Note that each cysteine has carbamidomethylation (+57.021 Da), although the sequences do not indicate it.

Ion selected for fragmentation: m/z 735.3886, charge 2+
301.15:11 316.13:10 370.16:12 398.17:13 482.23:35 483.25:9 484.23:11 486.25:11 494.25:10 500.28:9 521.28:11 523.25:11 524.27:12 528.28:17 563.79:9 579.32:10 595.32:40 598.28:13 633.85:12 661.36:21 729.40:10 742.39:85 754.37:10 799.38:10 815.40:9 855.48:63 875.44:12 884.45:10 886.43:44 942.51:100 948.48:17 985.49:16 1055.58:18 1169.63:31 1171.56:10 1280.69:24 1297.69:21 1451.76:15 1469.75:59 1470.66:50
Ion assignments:
y4 482.23
y5 +L 595.32
y6 +F 742.39
y7 +I 855.48
y8 +S 942.51
y9 +L 1055.58
y10 +N 1169.63
y11 +Q 1297.69
b3 +TAQ 301.15
b5 +NL 528.28
y11-NH3 1280.69
b4-NH3 398.17
b6-NH3 598.28
a5 500.28
Sequence: TAQNLSIFLGSYR (0.99)
PTMs: none
Calculated mass: 1468.7674 Da
Error: -3.3 ppm
Intensity explained: 53%
Backbone bonds with an ion: 8 of 12
Source protein: Protein diaphanous homolog 2 (DIAPH2, O60879)
Neutral mass: 1468.763 Da
Order not fixed by the main ion series: T1-A2, G10-R13

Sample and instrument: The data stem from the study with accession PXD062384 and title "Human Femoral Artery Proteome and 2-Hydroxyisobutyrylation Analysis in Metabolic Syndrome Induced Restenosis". Derived from Homo sapiens. Proteins were subjected to digestion with trypsin. Data acquired on timsTOF Pro. Multiply charged fragments may be listed at their singly charged m/z, since the data were charge-deconvoluted.